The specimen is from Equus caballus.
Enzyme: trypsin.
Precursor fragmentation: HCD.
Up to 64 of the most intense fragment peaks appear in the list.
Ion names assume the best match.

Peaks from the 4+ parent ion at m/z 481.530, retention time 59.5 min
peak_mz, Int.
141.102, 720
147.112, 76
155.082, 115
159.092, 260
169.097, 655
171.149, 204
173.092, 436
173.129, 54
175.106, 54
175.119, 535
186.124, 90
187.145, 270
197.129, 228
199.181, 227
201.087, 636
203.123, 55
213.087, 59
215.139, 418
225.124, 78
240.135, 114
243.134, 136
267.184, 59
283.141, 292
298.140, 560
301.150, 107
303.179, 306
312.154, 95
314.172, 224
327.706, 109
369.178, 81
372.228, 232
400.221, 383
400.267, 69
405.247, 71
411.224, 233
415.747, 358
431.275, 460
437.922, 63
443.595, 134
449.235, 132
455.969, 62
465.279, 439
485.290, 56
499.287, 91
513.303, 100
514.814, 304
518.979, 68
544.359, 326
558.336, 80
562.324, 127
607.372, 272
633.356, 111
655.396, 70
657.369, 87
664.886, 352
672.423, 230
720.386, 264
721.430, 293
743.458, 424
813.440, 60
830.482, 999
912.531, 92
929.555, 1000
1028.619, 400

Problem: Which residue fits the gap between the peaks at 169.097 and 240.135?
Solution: That is a gap of 71.038, so it matches alanine (A) (residue mass 71.037).

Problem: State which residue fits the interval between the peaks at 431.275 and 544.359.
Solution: A gap of 113.084 fits leucine or isoleucine (L/I), residue mass 113.084.

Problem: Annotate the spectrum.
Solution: a2 (141.10) | b2 (169.10) | AE-CO internal (173.09) | y1 (175.12) | GK internal (186.12) | AE internal (201.09) | EI-CO internal (215.14) | EI-H2O internal (225.12) | b3 (240.14) | EI internal (243.13) | PAE internal (298.14) | N[Deamidated]GK internal (301.15) | y2 (303.18) | AEI internal (314.17) | b4 (369.18) | y6++ (372.23) | N[Deamidated]GKV internal (400.22) | y11+++ (405.25) | PAEI internal (411.22) | y7++ (415.75) | y3 (431.28) | y12+++ (443.60) | y8++ (465.28) | y9++ (514.81) | y14+++ (518.98) | y4 (544.36) | y11++ (607.37) | y5-NH3 (655.40) | y12++ (664.89) | y5 (672.42) | y13++ (721.43) | y6 (743.46) | y7 (830.48) | y8-NH3 (912.53) | y8 (929.56) | y9 (1028.62)

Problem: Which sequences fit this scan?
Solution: APAEILN[Deamidated]GKVVSAQIKQR
How sure: 0.99

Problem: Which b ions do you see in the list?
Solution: b2, b3 and b4.

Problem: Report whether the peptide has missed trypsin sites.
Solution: Missed after K9 and K16; count 2.